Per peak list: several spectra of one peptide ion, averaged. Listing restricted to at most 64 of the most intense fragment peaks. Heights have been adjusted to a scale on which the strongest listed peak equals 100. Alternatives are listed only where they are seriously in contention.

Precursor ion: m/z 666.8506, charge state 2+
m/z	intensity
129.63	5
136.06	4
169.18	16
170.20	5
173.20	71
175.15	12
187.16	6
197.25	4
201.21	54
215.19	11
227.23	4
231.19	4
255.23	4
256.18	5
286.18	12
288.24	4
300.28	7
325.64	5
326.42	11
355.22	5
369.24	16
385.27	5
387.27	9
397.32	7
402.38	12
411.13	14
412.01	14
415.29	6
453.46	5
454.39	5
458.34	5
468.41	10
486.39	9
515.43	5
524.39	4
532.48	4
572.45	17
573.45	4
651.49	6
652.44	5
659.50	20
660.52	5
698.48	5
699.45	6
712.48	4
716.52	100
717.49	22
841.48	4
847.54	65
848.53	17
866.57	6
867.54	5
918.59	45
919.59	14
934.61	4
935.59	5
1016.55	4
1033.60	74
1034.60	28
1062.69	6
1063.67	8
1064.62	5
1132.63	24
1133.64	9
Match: SLVDAMGSGINLR, confident, 99%
Modified residues: none
Molecular formula: C55H97N17O19S
Calculated mass: 1331.6867 Da
Share of listed intensity explained: 75%
Residues the ladder does not order: S1-L2
Labelled peaks:
175.15 → y1
288.24 → y2
402.38 → y3
515.43 → y4
572.45 → y5
659.50 → y6
716.52 → y7
847.54 → y8
918.59 → y9
1033.60 → y10
1132.63 → y11
201.21 → b2
300.28 → b3
415.29 → b4
486.39 → b5
385.27 → y3-NH3
698.48 → y7-H2O
699.45 → y7-NH3
1016.55 → y10-NH3
397.32 → b4-H2O
468.41 → b5-H2O
173.20 → a2
387.27 → a4
458.34 → a5
573.45 → y5+i
660.52 → y6+i
717.49 → y7+i
848.53 → y8+i
919.59 → y9+i
1034.60 → y10+i
1133.64 → y11+i

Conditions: Organism of origin: Zea mays. The peptide ions were fragmented by HCD. MS2 resolution: low (0.5 m/z tolerance).